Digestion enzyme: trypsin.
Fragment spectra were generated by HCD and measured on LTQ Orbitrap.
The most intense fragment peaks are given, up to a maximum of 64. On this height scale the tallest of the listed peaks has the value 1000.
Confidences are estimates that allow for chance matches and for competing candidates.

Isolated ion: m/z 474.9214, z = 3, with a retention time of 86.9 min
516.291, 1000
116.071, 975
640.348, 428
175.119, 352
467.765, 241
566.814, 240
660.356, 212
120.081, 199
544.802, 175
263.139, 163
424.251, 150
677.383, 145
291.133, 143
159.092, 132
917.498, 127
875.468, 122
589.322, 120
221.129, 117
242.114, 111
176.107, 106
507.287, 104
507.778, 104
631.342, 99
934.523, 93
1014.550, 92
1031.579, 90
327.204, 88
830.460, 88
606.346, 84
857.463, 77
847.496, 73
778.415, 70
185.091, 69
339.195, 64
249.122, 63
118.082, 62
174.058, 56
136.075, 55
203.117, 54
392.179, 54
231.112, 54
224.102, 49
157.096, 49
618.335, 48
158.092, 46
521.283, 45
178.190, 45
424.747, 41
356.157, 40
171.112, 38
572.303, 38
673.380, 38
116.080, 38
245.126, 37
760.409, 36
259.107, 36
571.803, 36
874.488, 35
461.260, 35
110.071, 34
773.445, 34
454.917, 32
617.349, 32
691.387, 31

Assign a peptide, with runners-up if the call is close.
[+28.0313]-DFTPSGIAGAFRR (prob. 0.90)

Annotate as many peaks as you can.
y(10)++ 516.291, a(1)+ 116.071, y(12)++ 640.348, y(1)+ 175.119, y(9)++ 467.765, y(11)++ 566.814, y(6)-NH3+ 660.356, imm F 120.081, a(2)+ 263.139, y(8)++ 424.251, y(6)+ 677.383, b(2)+ 291.133, y(9)-NH3+ 917.498, y(5)-NH3+ 589.322, int FT-CO 221.129, int PSG 242.114, y(10)-H2O++ 507.287, y(10)-NH3++ 507.778, y(12)-H2O++ 631.342, y(9)+ 934.523, y(10)-NH3+ 1014.550, y(10)+ 1031.579, y(8)-NH3+ 830.460, y(5)+ 606.346, y(8)+ 847.496, int PS 185.091, y(6)++ 339.195, int FT 249.122, b(3)+ 392.179, int FT-H2O 231.112, int PSG-H2O 224.102, int PS-CO 157.096, y(1)-NH3+ 158.092, int GI 171.112, y(3)-NH3+ 461.260, y(7)-NH3+ 773.445

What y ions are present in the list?
y1, y5, y6, y8, y9, y10, y11 and y12.